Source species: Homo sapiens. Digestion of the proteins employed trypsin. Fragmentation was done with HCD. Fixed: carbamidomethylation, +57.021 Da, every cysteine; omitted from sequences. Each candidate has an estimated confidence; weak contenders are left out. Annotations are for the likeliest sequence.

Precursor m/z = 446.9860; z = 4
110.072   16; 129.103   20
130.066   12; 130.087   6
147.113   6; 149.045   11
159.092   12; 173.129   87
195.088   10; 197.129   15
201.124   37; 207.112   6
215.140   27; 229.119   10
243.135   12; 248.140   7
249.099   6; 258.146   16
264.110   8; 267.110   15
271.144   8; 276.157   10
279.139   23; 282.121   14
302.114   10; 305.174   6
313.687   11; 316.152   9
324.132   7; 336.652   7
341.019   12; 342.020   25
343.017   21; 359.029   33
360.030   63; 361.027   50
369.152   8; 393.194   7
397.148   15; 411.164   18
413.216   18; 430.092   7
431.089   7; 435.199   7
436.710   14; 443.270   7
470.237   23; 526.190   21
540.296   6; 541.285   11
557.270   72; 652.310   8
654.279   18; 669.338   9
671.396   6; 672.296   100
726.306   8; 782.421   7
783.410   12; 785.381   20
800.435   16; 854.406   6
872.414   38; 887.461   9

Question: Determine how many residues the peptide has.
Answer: The peptide is 15 residues long.

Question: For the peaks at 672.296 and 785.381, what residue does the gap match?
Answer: Difference 113.085, in line with leucine or isoleucine (L/I) (residue mass 113.084).

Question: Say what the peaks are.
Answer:
mz,ion
110.072,immonium H
129.103,b2 2+
130.087,y1-NH3
147.113,y1
159.092,immonium W
173.129,internal IS-CO
195.088,internal GH
201.124,internal IS
207.112,y3 2+
215.140,internal LE-CO
229.119,internal DL
243.135,internal LE
249.099,internal HE-H2O
258.146,y2-H2O
264.110,internal SGH-H2O
267.110,internal HE
271.144,b4-NH3 2+
276.157,y2
279.139,y5 2+
282.121,internal SGH
302.114,internal WD
305.174,b7 3+
316.152,internal SLD
324.132,internal GHE
336.652,y6 2+
393.194,y7 2+
397.148,internal DSGH
411.164,internal SGHE
413.216,y3
436.710,y8 2+
470.237,y4
540.296,b4-H2O
557.270,y5
671.396,b5
672.296,y6
782.421,b6-H2O
783.410,b6-NH3
785.381,y7
800.435,b6
854.406,y8-H2O
872.414,y8

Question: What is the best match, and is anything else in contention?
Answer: KKWDLEISLDSGHEK (prob. 99%)

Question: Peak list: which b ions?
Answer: b2, b5, b6 and b7.

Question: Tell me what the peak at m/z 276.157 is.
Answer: m/z 276.157, ion y2, the last 2 residues (EK), charge 1+.

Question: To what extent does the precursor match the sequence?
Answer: A theoretical m/z of 446.9849 puts the error at +2.5 ppm.